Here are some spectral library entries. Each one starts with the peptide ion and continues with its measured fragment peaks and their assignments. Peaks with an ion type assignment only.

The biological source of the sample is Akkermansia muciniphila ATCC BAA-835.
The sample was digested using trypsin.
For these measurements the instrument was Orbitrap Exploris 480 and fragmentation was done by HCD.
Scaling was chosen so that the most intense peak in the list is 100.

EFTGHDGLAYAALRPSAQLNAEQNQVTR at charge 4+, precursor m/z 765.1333
101.071, 16% imm(Q)
102.055, 6% a1
136.075, 39% imm(Y)
175.119, 12% y1
201.087, 5% int AE
228.134, 7% int LN
276.166, 23% y2
364.196, 6% y6-H2O²⁺
375.235, 19% y3
503.294, 15% y4
546.242, 7% b10²⁺
572.244, 6% b5
581.762, 7% b11²⁺
617.339, 44% y5
687.269, 7% b6
728.369, 16% y6-NH3
742.869, 7% b14-H2O²⁺
745.396, 64% y6
751.873, 21% b14²⁺
839.374, 9% b8-H2O
870.429, 10% b17-H2O²⁺
874.438, 47% y7
879.436, 29% b17²⁺
910.407, 12% b9-H2O
928.421, 34% b9
934.461, 21% b18-H2O²⁺
939.992, 6% y17-NH3²⁺
943.464, 100% b18²⁺
945.474, 37% y8
948.506, 11% y17²⁺
975.518, 6% y18-NH3²⁺
984.023, 9% y18²⁺
991.002, 6% b19-H2O²⁺
991.496, 9% b19-NH3²⁺
1000.006, 31% b19²⁺
1048.030, 6% b20-H2O²⁺
1048.519, 10% b20-NH3²⁺
1057.036, 21% b20²⁺
1059.518, 27% y9
1091.483, 10% b10
1092.535, 16% b21²⁺
1148.557, 6% b22-NH3²⁺
1157.075, 8% b22²⁺
1162.519, 5% b11
Match confidence: confident, 99%

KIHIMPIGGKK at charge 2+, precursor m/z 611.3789
110.071, 15% imm(H)
129.102, 69% y1-H2O
130.086, 7% y1-NH3
147.113, 13% y1
186.123, 6% int GK
223.155, 12% int IH-CO
224.177, 4% b2-H2O
242.186, 4% b2
243.145, 4% int GGK
251.150, 24% int IH
332.230, 3% y3
361.235, 7% b3-H2O
364.235, 4% int IHI
379.245, 13% b3
382.190, 5% int HIM
389.251, 9% y4
453.283, 10% int PIGGK
464.334, 5% a4
490.789, 100% y9²⁺
492.330, 10% b4
547.331, 14% y10²⁺
599.389, 34% y6
623.371, 10% b5
730.428, 53% y7
833.510, 5% b7
843.513, 45% y8
947.552, 6% b9
980.570, 32% y9
1075.642, 5% b10
1093.654, 8% y10
Match confidence: confident, 99%

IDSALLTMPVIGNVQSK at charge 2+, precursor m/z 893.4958
101.071, 2% imm(Q)
104.053, 3% imm(M)
129.102, 11% y1-H2O
169.133, 3% int PV-CO
197.129, 3% int PV
201.124, 3% a2
229.119, 4% b2
256.093, 5% int DSA-H2O
272.160, 6% int SAL
274.103, 7% int DSA
298.140, 5% b3-H2O
310.213, 3% int PVI
316.151, 5% b3
359.191, 3% a4
362.203, 4% y3
367.235, 2% int PVIG
369.177, 13% b4-H2O
385.246, 3% int SALL
387.187, 29% b4
461.274, 3% y4
472.277, 8% a5
481.275, 3% int PVIGN
482.262, 8% b5-H2O
500.273, 20% b5
575.317, 4% y5
580.346, 7% int PVIGNV
613.359, 4% b6
632.336, 19% y6
696.393, 7% b7-H2O
745.420, 14% y7
827.433, 5% b8-H2O
844.494, 3% y8
845.435, 3% b8
924.515, 5% y9-NH3
941.542, 100% y9
1072.582, 27% y10
1173.630, 44% y11
1286.713, 25% y12
1399.802, 5% y13
Match confidence: confident, 99%

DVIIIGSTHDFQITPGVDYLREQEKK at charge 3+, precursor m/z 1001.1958
129.102, 14% y1-H2O
130.086, 7% y1-NH3
147.113, 15% y1
187.108, 21% a2
215.103, 43% b2
275.209, 9% y2
328.187, 100% b3
441.271, 56% b4
547.306, 11% y8²⁺
554.356, 8% b5
731.388, 37% y12²⁺
781.910, 10% y13²⁺
782.416, 10% y13²⁺ isotope
892.136, 18% y23³⁺
929.826, 15% y24³⁺
976.018, 9% y16²⁺
995.184, 17% precursor-H2O³⁺
1033.537, 8% y17²⁺
1093.594, 11% y8
1102.070, 17% y18²⁺
1152.583, 13% y19²⁺
1196.101, 16% y20²⁺
1198.608, 9% b11
1215.604, 15% y21-H2O²⁺
1224.615, 83% y21²⁺
1272.649, 10% y22-NH3²⁺
1281.160, 56% y22²⁺
1326.665, 10% b12
1337.704, 26% y23²⁺
1364.194, 7% b24²⁺
1394.239, 7% y24²⁺
1461.772, 26% y12
1562.824, 7% y13
Match confidence: confident, 99%

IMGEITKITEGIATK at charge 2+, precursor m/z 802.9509
129.102, 25% y1-H2O
130.086, 9% y1-NH3
147.112, 24% y1
187.071, 6% int GE
217.137, 68% a2
230.150, 18% y2-H2O
245.131, 34% b2
248.160, 39% y2
300.155, 13% int GEI
302.153, 15% b3
318.111, 20% int MGE
319.197, 41% y3
401.202, 9% int GEIT
403.201, 23% a4
431.195, 64% b4
489.303, 25% y5
516.285, 13% a5
531.314, 8% y10²⁺
544.279, 13% b5
587.311, 6% b11²⁺
587.857, 14% y11²⁺
618.344, 14% y6
627.318, 7% b6-H2O
645.324, 6% b6
652.379, 9% y12²⁺
671.881, 6% y13-H2O²⁺
680.887, 82% y13²⁺
719.393, 46% y7
737.401, 7% y14-H2O²⁺
746.407, 85% y14²⁺
773.421, 13% b7
793.943, 31% precursor-H2O²⁺
814.465, 12% y8-H2O
832.477, 61% y8
886.507, 20% b8
960.571, 43% y9
1043.600, 10% y10-H2O
1061.619, 100% y10
1116.592, 10% b10
1173.617, 18% b11
1174.699, 41% y11
1286.703, 12% b12
1303.741, 6% y12
1357.736, 13% b13
1360.768, 58% y13
Match confidence: confident, 99%